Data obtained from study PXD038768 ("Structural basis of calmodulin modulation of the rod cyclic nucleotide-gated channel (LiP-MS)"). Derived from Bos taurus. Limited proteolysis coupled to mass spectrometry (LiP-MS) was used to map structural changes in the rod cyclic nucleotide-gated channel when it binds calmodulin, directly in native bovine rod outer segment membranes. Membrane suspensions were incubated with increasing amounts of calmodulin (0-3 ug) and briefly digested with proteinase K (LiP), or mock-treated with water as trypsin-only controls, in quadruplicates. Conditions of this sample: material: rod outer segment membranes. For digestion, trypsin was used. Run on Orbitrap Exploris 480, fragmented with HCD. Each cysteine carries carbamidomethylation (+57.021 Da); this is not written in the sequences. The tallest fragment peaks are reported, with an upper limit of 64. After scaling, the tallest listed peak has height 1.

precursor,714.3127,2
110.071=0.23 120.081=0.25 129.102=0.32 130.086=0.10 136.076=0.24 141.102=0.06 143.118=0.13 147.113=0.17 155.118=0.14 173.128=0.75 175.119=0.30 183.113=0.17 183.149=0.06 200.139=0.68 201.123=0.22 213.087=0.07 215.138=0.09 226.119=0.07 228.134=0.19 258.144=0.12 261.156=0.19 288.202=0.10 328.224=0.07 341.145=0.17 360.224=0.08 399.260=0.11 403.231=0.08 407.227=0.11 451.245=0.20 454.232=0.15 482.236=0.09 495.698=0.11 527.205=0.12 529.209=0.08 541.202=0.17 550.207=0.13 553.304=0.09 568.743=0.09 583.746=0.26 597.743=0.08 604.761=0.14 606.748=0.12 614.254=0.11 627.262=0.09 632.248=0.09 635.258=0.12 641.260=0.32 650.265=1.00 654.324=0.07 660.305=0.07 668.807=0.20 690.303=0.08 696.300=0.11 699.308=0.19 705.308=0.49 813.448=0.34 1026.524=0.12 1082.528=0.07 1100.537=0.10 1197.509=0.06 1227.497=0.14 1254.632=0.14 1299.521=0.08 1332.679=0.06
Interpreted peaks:
y1 +K: 147.113
y5: 654.324
y10: 1227.497
y10²⁺: 614.254
b2 +SI: 201.123
b3 +G: 258.144
y1-H2O: 129.102
y1-NH3: 130.086
y8-NH3²⁺: 495.698
b2-H2O: 183.113
a2: 173.128
parent-H2O²⁺: 705.308
immonium F: 120.081
immonium Y: 136.076
Top candidate: SIGYSDLFCLSK with a calcium ion in place of two protons (+37.947 Da) (unlocalised)
Assignment confidence: 0.40
Lower-ranked matches: none found
Precursor neutral mass: 1426.611 Da